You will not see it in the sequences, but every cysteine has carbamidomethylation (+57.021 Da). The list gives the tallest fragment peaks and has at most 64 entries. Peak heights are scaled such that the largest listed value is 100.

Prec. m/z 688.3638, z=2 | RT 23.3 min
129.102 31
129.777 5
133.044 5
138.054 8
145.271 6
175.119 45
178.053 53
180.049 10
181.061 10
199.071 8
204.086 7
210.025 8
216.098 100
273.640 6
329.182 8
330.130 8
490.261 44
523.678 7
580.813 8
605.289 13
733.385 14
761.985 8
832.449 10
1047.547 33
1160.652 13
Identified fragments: 175.119: y(1) +R | 490.261: y(4) +SLD | 605.289: y(5) +D | 733.385: y(6) +K | 832.449: y(7) +V | 1047.547: y(9) +TN | 580.813: y(10)++ +I | 216.098: b(2) +SQ | 329.182: b(3) +I | 199.071: b(2)-NH3
Suggested sequence: SQITNVKDSLDR (prob. 0.99)
Modifications: none
Calculated monoisotopic mass: 1374.7103 Da
Mass error: +2.0 ppm
Explained intensity: 60%
Bond coverage: 7 of 11
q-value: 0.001
Protein: NHP2-like protein 1 homolog (DDB_G0282243, Q54ST0)
Organism: Dictyostelium discoideum
Precursor neutral mass: 1374.713 Da
Stretches of unproven order: S1-Q2, T4-N5, S9-D11

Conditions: Derived from Dictyostelium discoideum. Sample conditions: strain: AX3; genotype: wild type; treatment: immunoprecipitation with anti-O-Ser-fucose antibody; extract: anti-FOS immunoprecipitate. The sample was digested using trypsin. Precursors were fragmented using HCD; instrument: Q Exactive Plus.